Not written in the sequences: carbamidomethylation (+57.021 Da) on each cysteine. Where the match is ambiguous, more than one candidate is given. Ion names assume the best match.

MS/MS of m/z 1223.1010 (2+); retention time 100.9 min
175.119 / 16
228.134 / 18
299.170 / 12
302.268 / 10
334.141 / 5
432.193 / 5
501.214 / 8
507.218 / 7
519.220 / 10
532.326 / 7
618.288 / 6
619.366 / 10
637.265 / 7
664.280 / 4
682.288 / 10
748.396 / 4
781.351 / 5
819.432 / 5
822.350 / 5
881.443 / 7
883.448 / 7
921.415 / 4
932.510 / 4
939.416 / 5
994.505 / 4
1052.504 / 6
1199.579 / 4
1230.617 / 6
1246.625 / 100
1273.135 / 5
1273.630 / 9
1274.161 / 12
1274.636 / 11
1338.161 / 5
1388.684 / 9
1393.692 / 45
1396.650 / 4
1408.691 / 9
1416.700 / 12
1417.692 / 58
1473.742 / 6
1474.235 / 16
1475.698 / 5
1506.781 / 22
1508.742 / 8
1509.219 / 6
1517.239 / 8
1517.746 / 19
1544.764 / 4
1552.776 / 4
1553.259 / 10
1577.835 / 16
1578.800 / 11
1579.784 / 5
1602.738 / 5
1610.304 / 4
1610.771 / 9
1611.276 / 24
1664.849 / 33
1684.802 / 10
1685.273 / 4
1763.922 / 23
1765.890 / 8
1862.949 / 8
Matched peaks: 175.12 y1, 532.33 y4, 619.37 y5, 748.40 y6, 819.43 y7, 932.51 y8, 1246.63 y11, 1393.69 y12, 1506.78 y13, 1577.84 y14, 1664.85 y15, 1763.92 y16, 1862.95 y17, 682.29 b7, 781.35 b8, 939.42 b10, 1052.50 b11, 1199.58 b12, 664.28 b7-H2O, 921.42 b10-H2O
Peptide call: YSSGGMVVSALFPGCIAESPLFR, 0.99
Modifications: only the fixed ones
Chemical formula: C110H169N27O32S2
Error: +0.2 ppm
Intensity explained: 44%
Backbone bonds with an ion: 13 of 22
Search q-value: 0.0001
Organism: Ectocarpus siliculosus

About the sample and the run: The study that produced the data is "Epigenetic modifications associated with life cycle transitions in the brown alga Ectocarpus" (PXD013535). This sample is of Ectocarpus siliculosus origin. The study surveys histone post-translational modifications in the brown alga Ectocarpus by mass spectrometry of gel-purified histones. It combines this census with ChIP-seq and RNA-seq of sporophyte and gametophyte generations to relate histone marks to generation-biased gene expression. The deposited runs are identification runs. Peptides were produced with trypsin as the protease. Mass spectrometer: Q Exactive HF-X. Fragmentation method: HCD.